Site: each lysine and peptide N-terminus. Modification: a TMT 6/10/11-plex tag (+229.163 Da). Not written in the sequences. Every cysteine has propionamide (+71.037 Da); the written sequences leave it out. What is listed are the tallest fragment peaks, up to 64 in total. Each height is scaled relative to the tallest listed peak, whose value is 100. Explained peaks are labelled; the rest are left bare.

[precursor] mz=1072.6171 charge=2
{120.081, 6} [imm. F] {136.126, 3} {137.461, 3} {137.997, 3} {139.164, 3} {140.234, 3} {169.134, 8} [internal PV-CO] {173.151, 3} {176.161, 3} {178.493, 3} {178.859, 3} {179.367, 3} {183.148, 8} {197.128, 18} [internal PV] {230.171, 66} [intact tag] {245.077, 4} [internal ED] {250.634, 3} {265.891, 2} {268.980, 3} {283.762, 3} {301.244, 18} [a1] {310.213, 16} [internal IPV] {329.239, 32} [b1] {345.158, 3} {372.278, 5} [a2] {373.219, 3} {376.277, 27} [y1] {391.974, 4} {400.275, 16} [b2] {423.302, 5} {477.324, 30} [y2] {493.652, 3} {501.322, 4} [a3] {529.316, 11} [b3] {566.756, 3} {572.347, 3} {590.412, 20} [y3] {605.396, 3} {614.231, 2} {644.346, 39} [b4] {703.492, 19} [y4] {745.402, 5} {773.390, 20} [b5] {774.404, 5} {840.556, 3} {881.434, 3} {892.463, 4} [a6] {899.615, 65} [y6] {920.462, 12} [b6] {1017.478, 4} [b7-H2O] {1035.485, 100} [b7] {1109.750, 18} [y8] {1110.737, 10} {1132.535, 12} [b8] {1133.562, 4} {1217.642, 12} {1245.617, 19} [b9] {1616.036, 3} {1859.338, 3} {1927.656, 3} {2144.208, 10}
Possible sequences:
#1 VAEDEFDPIPVLITK	very strong
Precursor error: +0.7 ppm | Species: Mus musculus | Observed mass: 2143.220 Da | Residues the ladder does not order: P10-V11

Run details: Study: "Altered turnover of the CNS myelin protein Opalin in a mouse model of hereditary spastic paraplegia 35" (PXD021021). Sample: Mus musculus. Experimental condition: material: brain myelin; mixed conditions: wild type and FA2H knockout at 6, 13 and 17 months. The proteins had been digested by trypsin. These spectra were measured on LTQ Orbitrap Velos. Fragment peaks have been charge-reduced to 1+ wherever their charge could be determined.